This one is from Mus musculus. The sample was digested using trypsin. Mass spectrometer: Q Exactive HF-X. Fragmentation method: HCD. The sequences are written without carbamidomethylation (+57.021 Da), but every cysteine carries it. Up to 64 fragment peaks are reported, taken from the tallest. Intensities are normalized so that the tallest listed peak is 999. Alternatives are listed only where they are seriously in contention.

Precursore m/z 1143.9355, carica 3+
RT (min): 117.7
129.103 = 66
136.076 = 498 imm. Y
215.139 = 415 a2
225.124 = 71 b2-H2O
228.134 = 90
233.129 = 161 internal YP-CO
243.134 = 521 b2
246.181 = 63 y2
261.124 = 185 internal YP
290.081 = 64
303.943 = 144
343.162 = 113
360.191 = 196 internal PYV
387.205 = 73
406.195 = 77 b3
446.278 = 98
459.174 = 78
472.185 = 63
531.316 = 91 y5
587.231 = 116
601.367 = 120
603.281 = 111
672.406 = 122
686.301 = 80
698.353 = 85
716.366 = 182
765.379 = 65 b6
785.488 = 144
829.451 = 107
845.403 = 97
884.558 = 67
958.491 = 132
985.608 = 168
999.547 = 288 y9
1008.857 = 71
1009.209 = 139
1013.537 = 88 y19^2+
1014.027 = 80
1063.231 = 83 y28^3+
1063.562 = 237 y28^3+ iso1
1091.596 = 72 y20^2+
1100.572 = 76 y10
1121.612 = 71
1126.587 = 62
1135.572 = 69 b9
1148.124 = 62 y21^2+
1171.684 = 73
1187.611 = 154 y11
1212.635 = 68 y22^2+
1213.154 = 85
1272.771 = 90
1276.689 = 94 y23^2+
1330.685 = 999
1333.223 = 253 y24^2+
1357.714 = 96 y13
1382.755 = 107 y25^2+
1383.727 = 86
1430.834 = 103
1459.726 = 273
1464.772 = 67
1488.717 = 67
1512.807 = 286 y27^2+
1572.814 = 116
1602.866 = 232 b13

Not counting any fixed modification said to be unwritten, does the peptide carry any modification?
Yes, the peptide bears deamidation on N15.

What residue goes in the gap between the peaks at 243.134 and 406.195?
Measured gap 163.061 versus residue mass 163.063: a match to tyrosine (Y).

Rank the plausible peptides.
EIYPYVIQELRPTLN(deam)ELGISTPEELGLDKV (fairly high, 90%)